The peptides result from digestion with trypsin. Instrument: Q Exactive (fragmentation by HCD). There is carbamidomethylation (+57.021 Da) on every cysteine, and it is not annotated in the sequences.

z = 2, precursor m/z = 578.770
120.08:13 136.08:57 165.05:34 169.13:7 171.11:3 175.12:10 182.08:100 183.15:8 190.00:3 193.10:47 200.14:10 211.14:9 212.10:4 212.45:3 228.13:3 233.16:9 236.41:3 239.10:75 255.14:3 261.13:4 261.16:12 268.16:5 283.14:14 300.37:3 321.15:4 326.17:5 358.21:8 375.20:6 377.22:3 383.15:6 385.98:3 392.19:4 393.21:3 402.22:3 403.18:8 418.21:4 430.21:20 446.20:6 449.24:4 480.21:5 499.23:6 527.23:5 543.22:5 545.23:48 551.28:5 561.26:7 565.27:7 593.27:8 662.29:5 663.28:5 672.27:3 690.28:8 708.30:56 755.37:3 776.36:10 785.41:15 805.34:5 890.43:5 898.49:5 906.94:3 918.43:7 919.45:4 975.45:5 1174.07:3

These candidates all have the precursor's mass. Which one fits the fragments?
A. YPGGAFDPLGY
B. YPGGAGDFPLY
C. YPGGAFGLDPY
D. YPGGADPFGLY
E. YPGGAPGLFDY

A, i.e. YPGGAFDPLGY.

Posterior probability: 0.98
Peak assignments: {"y1": 182.08, "y2": 239.10, "y4": 449.24, "b2": 261.13, "b5": 446.20, "b6": 593.27, "b7": 708.30, "b8": 805.34, "b9": 918.43, "b10": 975.45, "b7-H2O": 690.28, "a5": 418.21, "a6": 565.27, "int(LG)": 171.11, "int(PL-CO)": 183.15, "int(PL)": 211.14, "int(PGG)": 212.10, "int(PLG)": 268.16, "int(PGGA)": 283.14, "int(DPL)": 326.17, "int(PGGAF)": 430.21, "int(PGGAFD)": 545.23, "F immonium": 120.08, "Y immonium": 136.08}